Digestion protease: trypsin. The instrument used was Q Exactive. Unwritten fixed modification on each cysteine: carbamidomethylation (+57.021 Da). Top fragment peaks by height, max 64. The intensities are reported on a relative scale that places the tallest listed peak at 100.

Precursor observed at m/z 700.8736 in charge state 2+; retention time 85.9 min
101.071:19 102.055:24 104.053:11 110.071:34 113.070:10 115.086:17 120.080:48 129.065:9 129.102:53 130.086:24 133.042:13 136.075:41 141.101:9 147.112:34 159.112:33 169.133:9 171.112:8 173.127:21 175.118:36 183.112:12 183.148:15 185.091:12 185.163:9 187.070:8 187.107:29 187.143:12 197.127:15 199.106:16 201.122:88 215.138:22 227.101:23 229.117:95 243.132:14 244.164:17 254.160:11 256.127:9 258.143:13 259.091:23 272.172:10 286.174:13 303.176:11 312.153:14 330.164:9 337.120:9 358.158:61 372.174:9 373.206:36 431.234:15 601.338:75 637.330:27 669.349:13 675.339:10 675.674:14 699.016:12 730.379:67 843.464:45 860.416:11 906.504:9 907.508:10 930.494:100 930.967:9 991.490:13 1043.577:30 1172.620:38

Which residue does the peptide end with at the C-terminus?
R, arginine.

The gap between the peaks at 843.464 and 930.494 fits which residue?
A residue mass of 87.032, that of serine (S), matches the observed gap of 87.030.

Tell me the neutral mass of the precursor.
Applying (m/z − 1.00728) × 2 yields 1399.733 Da.

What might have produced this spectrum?
VEQ[+0.9840]LSLEGLQQR 99%

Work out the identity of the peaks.
101.071 [immonium Q]; 102.055 [immonium E]; 171.112 [internal GL]; 175.118 [y1]; 187.070 [internal EG]; 201.122 [a2]; 215.138 [internal Q[+0.9840]L-CO]; 229.117 [b2]; 243.132 [internal Q[+0.9840]L]; 259.091 [internal EQ[+0.9840]]; 303.176 [y2]; 330.164 [a3]; 358.158 [b3]; 372.174 [internal EQ[+0.9840]L]; 431.234 [y3]; 601.338 [y5]; 730.379 [y6]; 843.464 [y7]; 930.494 [y8]; 1043.577 [y9]; 1172.620 [y10]

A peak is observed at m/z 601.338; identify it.
m/z 601.338, ion y5, the last 5 residues (GLQQR), charge 1+.

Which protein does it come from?
Niban apoptosis regulator 2b (NIBAN2, A0A671VZA9), residues 431 to 442.

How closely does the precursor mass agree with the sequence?
The calculated m/z comes out at 700.8726, for an error of +1.4 ppm.

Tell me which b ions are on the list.
b2 and b3.